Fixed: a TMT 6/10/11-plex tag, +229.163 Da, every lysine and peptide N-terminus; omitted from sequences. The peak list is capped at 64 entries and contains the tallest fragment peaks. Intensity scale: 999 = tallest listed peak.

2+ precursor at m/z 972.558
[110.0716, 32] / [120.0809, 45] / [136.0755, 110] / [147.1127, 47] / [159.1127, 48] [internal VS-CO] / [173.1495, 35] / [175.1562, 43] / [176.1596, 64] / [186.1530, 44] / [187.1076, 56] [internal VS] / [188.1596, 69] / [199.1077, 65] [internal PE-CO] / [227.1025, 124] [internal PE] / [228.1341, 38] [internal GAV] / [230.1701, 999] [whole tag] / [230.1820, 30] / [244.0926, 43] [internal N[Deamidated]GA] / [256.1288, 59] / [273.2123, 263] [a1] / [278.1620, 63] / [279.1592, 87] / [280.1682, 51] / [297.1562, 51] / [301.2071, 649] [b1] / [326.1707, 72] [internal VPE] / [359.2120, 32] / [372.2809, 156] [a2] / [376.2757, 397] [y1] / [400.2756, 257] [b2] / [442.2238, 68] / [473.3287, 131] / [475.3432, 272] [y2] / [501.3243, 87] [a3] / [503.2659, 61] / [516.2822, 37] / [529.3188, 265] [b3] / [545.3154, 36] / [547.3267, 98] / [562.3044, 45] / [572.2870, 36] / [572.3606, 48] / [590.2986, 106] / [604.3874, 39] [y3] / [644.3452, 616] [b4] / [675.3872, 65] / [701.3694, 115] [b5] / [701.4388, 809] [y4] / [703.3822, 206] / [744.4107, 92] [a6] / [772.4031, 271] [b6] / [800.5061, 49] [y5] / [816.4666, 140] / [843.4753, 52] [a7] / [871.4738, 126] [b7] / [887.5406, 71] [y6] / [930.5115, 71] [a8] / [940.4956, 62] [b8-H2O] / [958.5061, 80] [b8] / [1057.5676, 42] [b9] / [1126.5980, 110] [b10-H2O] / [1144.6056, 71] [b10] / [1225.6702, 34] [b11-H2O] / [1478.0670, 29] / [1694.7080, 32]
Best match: AVEN[Deamidated]GAVSVSVPEVK
Match confidence: confident
Modifications: deamidation on N4
Chemical formula: C80[13C]8H148N18[15N]2O28
Explained intensity: 76%
Bonds covered: 14 of 14
Protein's organism: Pisum sativum
Precursor neutral mass: 1943.101 Da

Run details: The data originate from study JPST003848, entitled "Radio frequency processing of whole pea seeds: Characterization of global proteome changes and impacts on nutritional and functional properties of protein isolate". Species of origin: Lathyrus oleraceus subsp. oleraceus. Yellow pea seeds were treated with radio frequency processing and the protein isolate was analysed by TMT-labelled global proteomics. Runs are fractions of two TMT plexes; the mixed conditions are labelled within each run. Sample conditions: material: seed protein isolate. Peptides were produced with trypsin as the protease. Instrument used: Q Exactive. Fragmentation used: HCD.